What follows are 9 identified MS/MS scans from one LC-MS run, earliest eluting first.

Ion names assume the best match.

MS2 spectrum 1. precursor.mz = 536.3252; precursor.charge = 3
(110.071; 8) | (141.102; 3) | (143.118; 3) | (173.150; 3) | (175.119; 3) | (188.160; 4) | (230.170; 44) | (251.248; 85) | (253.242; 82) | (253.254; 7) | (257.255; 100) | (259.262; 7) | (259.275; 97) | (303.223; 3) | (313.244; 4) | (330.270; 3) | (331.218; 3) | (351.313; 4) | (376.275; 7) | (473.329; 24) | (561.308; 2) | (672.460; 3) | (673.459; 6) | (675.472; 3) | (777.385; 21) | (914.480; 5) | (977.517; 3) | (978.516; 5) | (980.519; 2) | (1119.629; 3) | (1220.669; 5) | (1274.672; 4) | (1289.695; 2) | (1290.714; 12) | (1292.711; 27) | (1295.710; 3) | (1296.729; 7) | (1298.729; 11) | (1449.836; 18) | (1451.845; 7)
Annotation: cleaved tag 230.17 | a1 303.22 | b1 331.22 | y1 376.28 | y2 473.33 | b3 561.31 | b5 777.39
Peptide call: [+229.1629]-TTETDK[+229.1629]PK[+229.1629]
Confidence: probable, 90%
Elemental formula: C62[13C]12H126N13[15N]3O22; Observed mass: 1605.954 Da

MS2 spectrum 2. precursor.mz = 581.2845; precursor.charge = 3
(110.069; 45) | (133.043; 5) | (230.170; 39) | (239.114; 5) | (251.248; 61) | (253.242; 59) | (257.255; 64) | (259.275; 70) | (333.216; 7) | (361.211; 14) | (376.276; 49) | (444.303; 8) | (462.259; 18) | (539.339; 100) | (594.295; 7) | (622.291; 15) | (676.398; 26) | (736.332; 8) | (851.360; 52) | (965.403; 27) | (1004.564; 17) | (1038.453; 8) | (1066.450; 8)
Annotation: imm(H) 110.07 | imm(C(cam)) 133.04 | cleaved tag 230.17 | internal TH 239.11 | a1 333.22 | b1 361.21 | y1 376.28 | b2 462.26 | y2 539.34 | a3 594.30 | b3 622.29 | y3 676.40 | b4 736.33 | b5 851.36 | b6 965.40 | a7 1038.45 | b7 1066.45
Peptide call: [+229.1629]-MTC[+57.0215]NDNTHYK[+229.1629]
Confidence: confident, 99%
Elemental formula: C67[13C]8H118N18[15N]2O23S2; Protein: SCO-spondin (MGAL_10B040589, A0A8B6DPQ0); Observed mass: 1740.832 Da

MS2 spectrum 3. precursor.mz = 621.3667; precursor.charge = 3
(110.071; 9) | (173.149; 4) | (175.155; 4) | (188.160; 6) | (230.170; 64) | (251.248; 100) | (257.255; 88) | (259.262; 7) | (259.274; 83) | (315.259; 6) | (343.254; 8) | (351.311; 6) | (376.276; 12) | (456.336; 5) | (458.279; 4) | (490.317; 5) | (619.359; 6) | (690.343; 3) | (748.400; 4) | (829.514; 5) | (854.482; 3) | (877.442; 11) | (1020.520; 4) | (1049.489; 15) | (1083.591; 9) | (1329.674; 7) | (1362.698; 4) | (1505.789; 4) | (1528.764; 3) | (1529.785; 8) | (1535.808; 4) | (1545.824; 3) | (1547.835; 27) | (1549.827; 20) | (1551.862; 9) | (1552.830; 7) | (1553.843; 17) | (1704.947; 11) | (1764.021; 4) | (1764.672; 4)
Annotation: cleaved tag 230.17 | a1 315.26 | b1 343.25 | y1 376.28 | b2 456.34 | y2 490.32 | y3 619.36 | y4 748.40 | y5 877.44 | y7 1049.49
Peptide call: [+229.1629]-LLK[+229.1629]GDEEENK[+229.1629]
Confidence: probable, 90%
Elemental formula: C73[13C]12H143N16[15N]3O26; Protein: Hydrocephalus-inducing protein (MGAL_10B001985, A0A8B6ER63); Observed mass: 1861.078 Da

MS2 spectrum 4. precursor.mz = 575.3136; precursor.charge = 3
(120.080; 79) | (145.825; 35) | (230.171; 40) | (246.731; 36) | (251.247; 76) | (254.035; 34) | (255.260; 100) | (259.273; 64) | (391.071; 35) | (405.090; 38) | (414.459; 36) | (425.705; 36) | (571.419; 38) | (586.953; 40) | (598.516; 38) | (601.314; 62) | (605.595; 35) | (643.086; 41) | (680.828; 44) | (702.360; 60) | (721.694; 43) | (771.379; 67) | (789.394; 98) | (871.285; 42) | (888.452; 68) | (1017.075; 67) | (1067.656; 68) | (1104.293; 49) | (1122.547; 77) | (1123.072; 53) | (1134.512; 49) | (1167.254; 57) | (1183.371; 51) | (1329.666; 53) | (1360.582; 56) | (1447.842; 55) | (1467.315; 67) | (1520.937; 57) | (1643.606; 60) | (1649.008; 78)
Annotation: imm(F) 120.08 | cleaved tag 230.17 | b4 601.31 | b5 702.36 | b6-H2O 771.38 | b6 789.39 | b7 888.45 | b9 1122.55
Peptide call: [+229.1629]-AGENTSVFSPEK[+229.1629]
Confidence: probable, 90%
Elemental formula: C70[13C]8H124N16[15N]2O25; Protein: phosphoenolpyruvate carboxykinase (GTP) (MGAL_10B018446, A0A8B6CG53); Observed mass: 1722.919 Da

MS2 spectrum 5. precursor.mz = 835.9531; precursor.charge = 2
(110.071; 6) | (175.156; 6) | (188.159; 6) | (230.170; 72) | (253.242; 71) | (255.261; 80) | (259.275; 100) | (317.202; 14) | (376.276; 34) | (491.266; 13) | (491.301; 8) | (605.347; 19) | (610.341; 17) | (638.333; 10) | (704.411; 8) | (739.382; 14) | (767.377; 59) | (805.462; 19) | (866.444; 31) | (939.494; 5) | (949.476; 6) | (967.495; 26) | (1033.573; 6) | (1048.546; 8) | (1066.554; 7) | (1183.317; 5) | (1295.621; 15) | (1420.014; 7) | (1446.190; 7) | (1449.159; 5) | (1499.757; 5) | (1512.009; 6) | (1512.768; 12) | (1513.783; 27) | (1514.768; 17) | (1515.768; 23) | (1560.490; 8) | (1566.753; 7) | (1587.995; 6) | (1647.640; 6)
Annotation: cleaved tag 230.17 | b1 317.20 | y1 376.28 | b3 491.27 | y2 491.30 | y3 605.35 | a4 610.34 | b4 638.33 | y4 704.41 | a5 739.38 | b5 767.38 | y5 805.46 | b6 866.44 | a7 939.49 | b7-H2O 949.48 | b7 967.50 | y7 1033.57 | b8-H2O 1048.55 | b8 1066.55 | b10 1295.62
Peptide call: [+229.1629]-SSSFEVTVNDK[+229.1629]
Confidence: confident, 99%
Elemental formula: C67[13C]8H121N15[15N]2O25; Protein: Selenoprotein W-related protein (MGAL_10B004059, A0A8B6EGA8); Observed mass: 1669.892 Da

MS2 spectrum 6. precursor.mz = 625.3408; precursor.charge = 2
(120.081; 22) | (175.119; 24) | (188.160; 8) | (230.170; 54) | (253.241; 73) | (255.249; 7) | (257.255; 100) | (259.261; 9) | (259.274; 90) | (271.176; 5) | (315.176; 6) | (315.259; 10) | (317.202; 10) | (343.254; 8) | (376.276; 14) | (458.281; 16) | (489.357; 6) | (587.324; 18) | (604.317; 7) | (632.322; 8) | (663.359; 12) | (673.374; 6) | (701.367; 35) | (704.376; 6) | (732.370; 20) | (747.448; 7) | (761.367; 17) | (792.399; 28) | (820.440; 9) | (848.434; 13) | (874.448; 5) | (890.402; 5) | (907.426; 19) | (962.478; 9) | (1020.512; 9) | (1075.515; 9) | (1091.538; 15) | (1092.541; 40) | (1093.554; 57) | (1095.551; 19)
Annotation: imm(F) 120.08 | y1 175.12 | cleaved tag 230.17 | y2-NH3 271.18 | a1 315.26 | b1 343.25 | b2 458.28 | b3 587.32 | y5 663.36 | a4 673.37 | b4 701.37 | y6 792.40 | a5 820.44 | b5 848.43 | y7-NH3 890.40 | y7 907.43 | b6 962.48
Peptide call: [+229.1629]-IDENFNLR
Confidence: confident, 99%
Elemental formula: C52[13C]4H89N14[15N]O17; Protein: MAGUK p55 subfamily member 6 (MGAL_10B005294, A0A8B6DCW7); Observed mass: 1248.667 Da

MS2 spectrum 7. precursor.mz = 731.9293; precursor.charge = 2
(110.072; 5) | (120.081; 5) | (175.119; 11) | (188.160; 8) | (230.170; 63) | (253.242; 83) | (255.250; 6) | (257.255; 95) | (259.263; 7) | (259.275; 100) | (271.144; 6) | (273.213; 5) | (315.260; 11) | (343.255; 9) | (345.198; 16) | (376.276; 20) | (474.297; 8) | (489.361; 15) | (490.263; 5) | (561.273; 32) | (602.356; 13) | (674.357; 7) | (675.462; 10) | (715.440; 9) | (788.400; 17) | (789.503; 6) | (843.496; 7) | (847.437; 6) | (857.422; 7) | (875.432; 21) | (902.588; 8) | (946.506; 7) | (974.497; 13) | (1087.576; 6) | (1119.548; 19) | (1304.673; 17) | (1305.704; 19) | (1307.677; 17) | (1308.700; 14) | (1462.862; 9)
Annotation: cleaved tag 230.17 | b1 345.20 | y1 376.28 | y2 489.36 | b3 561.27 | b4 674.36 | y4 675.46 | b5 788.40 | y5 789.50 | a6 847.44 | b6-H2O 857.42 | b6 875.43 | y6 902.59 | a7 946.51 | b7 974.50 | b8 1087.58 | precursor 1462.86
Peptide call: [+229.1629]-DTDLNSVLK[+229.1629]
Confidence: confident, 99%
Elemental formula: C58[13C]8H113N13[15N]2O21; Protein: Leucine zipper transcription factor-like protein 1 (MGAL_10B078269, A0A8B6EUH6); Observed mass: 1461.844 Da

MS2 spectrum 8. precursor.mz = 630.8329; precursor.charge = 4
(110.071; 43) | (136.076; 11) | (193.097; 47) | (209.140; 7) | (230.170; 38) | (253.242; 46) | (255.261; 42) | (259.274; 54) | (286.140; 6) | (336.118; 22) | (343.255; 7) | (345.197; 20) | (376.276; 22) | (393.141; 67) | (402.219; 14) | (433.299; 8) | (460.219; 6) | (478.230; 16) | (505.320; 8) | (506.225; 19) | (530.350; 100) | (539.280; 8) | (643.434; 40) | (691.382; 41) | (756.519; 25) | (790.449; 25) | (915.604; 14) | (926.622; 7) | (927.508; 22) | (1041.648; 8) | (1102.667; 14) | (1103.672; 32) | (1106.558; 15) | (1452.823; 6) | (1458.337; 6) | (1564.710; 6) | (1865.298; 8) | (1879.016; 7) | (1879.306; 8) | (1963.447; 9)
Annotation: imm(H) 110.07 | cleaved tag 230.17 | internal GLD 286.14 | y1 376.28 | b2 402.22 | y2 505.32 | b3 539.28 | y4 691.38 | y5 790.45 | y6 927.51
Peptide call: [+229.1629]-GDHGSDGGGLDLGIIHVGEEK[+229.1629]
Confidence: probable, 90%
Elemental formula: C102[13C]8H176N28[15N]2O37; Observed mass: 2519.302 Da

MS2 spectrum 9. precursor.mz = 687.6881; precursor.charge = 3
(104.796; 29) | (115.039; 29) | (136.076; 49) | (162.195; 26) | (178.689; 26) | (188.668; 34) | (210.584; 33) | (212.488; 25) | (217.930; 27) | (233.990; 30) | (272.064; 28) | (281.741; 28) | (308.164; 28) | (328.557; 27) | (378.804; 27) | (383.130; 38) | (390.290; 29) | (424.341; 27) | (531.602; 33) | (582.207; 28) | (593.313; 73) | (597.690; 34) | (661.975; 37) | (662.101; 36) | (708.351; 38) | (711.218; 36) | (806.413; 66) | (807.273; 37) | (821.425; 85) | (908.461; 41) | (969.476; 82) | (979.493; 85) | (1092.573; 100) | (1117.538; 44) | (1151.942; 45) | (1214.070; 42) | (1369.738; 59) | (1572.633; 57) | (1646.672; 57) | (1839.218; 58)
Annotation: imm(Y) 136.08 | b3 593.31 | y7 806.41 | b5 821.43 | b6 908.46 | y8 969.48 | b7 979.49 | b8 1092.57
Peptide call: [+229.1629]-ESFLDSALYFEQGLGR
Confidence: probable, 90%
Elemental formula: C91[13C]4H142N21[15N]O29; Protein: Domain of unknown function with conserved HDNR motif domain-containing protein (MGAL_10B056787, A0A8B6DWI9); Observed mass: 2060.042 Da

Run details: The sample is from Mytilus galloprovincialis. Digestion was done with trypsin. For these measurements the instrument was LTQ Orbitrap Elite.